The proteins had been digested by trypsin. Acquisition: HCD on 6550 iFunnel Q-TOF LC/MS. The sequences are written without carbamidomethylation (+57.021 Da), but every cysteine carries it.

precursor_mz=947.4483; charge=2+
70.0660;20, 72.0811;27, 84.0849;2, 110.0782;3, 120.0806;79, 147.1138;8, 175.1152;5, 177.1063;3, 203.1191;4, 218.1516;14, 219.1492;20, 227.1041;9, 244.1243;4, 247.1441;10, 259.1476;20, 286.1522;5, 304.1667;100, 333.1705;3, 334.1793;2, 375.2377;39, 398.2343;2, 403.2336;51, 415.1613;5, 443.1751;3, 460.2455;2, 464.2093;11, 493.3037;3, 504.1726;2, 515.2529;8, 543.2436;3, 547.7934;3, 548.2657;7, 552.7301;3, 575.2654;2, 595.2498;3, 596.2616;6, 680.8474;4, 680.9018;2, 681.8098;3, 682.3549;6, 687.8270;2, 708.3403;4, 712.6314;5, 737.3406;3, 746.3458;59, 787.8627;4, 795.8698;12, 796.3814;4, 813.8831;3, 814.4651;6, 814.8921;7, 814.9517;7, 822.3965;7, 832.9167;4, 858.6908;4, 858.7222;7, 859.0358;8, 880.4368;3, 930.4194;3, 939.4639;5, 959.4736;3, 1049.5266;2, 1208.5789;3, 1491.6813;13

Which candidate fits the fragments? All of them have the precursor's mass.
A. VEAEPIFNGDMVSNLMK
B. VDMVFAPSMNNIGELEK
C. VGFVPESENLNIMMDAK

C

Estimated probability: 99%
Interpreted peaks: {"70.0660": "immonium P", "72.0811": "immonium V", "120.0806": "immonium F", "147.1138": "y1", "218.1516": "y2", "219.1492": "internal-FV-CO", "227.1041": "internal-PE", "247.1441": "internal-FV", "286.1522": "b3-H2O", "304.1667": "b3", "333.1705": "y3", "375.2377": "a4", "403.2336": "b4", "443.1751": "internal-PESE", "464.2093": "y4", "595.2498": "y5", "708.3403": "y6", "737.3406": "y13-H2O++", "746.3458": "y13++", "795.8698": "y14++", "822.3965": "y7", "1049.5266": "y9", "1491.6813": "y13"}